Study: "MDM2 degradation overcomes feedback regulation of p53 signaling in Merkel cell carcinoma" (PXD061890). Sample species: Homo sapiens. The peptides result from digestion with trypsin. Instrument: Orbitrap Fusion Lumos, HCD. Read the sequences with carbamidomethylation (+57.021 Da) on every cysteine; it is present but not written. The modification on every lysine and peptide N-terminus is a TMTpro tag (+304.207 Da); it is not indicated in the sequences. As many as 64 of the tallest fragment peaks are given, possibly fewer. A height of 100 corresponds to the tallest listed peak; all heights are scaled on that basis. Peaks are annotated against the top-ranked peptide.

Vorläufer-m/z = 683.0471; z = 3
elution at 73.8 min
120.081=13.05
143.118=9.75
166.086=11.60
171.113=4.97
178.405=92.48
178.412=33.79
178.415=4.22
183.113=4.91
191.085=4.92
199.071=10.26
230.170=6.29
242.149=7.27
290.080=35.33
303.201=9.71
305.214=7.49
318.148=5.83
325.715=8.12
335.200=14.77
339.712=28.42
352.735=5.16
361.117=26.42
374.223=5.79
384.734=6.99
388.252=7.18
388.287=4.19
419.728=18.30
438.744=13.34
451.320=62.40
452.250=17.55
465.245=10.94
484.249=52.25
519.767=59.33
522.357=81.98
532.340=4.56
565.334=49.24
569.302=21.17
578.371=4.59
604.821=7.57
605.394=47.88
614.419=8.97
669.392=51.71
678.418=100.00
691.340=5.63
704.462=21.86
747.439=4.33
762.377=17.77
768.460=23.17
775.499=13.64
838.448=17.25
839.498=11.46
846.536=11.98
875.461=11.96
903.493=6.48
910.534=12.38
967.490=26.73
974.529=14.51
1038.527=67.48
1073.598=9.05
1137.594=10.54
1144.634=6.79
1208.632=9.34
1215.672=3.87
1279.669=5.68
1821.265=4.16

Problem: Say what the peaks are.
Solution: 143.118 = internal AV-CO, 171.113 = internal AV, 242.149 = internal AVA, 290.080 = internal CE, 303.201 = y3-CH4SO++, 305.214 = whole tag, 318.148 = internal AVM[Oxidation], 335.200 = y3++, 352.735 = y4-CH4SO++, 361.117 = internal CEA, 384.734 = y4++, 451.320 = y1, 452.250 = b1, 522.357 = y2, 565.334 = b2, 605.394 = y3-CH4SO, 614.419 = b3-CH4SO, 669.392 = y3, 678.418 = b3, 704.462 = y4-CH4SO, 768.460 = y4, 775.499 = y5-CH4SO, 838.448 = b4, 839.498 = y5, 846.536 = y6-CH4SO, 903.493 = b5-CH4SO, 910.534 = y6, 967.490 = b5, 974.529 = b6-CH4SO, 1038.527 = b6, 1073.598 = b7-CH4SO, 1137.594 = b7, 1144.634 = b8-CH4SO, 1208.632 = b8, 1215.672 = b9-CH4SO, 1279.669 = b9

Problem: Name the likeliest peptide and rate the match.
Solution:
1) M[Oxidation]LLCEAVAAVM[Oxidation]AK: confident, 99%

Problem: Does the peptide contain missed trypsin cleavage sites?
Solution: No, none.